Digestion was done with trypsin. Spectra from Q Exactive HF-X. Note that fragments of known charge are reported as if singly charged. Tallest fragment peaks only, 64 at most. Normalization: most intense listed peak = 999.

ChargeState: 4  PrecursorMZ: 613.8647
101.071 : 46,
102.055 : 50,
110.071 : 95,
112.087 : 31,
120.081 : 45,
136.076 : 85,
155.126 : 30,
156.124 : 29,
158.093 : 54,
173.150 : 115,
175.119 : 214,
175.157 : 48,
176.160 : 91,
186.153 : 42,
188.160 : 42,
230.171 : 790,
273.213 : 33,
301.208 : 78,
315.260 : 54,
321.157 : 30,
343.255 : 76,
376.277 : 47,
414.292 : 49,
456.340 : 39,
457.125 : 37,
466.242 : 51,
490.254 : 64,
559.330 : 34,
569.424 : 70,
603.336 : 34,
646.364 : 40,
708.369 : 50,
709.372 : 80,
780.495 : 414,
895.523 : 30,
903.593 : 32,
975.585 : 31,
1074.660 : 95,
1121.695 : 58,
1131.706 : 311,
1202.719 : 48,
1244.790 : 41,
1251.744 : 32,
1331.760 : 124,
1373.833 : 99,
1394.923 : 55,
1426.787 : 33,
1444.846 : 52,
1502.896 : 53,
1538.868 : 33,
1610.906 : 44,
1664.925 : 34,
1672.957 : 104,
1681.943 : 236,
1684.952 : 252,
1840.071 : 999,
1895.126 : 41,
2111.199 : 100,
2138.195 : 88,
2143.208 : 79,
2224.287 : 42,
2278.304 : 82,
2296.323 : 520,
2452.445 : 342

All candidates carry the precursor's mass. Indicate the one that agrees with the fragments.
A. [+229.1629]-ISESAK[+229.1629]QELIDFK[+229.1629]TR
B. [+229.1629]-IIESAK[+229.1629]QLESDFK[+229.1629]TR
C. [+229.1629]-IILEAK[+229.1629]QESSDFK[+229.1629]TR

The answer is A. Matched b and y ions stand at 12 for A, 7 for B and 8 for C.

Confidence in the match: almost certain
Peak assignments: 101.071 imm. Q; 102.055 imm. E; 112.087 imm. R-NH3; 120.081 imm. F; 158.093 y1-NH3; 175.119 y1; 230.171 cleaved tag; 315.260 a1; 343.255 b1; 559.330 b3; 646.364 b4; 780.495 y4; 895.523 y5; 1074.660 b6; 1121.695 y7; 1202.719 b7; 1331.760 b8; 1444.846 b9; 1672.957 b11; 2452.445 prec